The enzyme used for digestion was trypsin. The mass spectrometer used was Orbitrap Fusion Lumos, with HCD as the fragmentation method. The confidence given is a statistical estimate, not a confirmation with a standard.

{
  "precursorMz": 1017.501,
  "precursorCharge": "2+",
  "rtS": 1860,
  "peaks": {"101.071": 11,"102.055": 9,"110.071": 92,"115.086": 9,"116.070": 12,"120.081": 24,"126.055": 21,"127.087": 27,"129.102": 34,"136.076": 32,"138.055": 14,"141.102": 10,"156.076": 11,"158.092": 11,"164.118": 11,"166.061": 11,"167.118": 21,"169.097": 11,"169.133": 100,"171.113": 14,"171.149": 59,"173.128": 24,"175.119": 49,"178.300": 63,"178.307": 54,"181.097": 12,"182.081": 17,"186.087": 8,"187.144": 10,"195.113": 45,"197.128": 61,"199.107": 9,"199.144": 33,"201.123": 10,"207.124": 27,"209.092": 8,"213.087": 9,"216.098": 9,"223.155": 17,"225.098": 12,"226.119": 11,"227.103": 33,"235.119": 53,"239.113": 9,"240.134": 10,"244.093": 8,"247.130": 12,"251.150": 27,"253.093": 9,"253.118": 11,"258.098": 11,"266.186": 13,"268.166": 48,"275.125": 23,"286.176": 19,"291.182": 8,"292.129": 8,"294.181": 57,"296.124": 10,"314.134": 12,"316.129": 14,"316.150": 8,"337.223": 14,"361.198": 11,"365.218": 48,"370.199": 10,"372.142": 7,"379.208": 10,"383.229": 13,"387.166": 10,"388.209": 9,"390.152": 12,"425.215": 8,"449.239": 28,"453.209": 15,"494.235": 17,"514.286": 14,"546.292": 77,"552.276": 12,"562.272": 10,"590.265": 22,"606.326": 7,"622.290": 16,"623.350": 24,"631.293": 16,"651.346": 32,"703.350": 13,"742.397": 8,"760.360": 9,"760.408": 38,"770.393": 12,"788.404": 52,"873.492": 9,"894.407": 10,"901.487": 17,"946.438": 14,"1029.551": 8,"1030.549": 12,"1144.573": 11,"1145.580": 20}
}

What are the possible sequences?
VVSIDHHLQDQSEPPVAY (confidence 0.99)

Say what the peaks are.
Imm-Q 101.071, Imm-E 102.055, Imm-H 110.071, Imm-Y 136.076, a2 171.149, y1 182.081, b2 199.144, y2 253.118, b3-H2O 268.166, b3 286.176, internal-PPV 294.181, internal-SEP-H2O 296.124, internal-SEP 314.134, internal-SID 316.150, internal-PPVA 365.218, internal-HLQ 379.208, internal-HHL 388.209, internal-DHH 390.152, y4 449.239, internal-SIDH 453.209, internal-HLQD 494.235, b5 514.286, y5 546.292, a6 623.350, b6 651.346, a7 760.408, b7-H2O 770.393, b7 788.404, a8 873.492, b8 901.487, b9 1029.551, b10 1144.573

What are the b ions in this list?
b2, b3, b5, b6, b7, b8, b9 and b10.

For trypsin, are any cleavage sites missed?
It has none.

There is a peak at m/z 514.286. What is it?
Ion b5 is the peak at m/z 514.286: the first 5 residues (VVSID), charge 1+.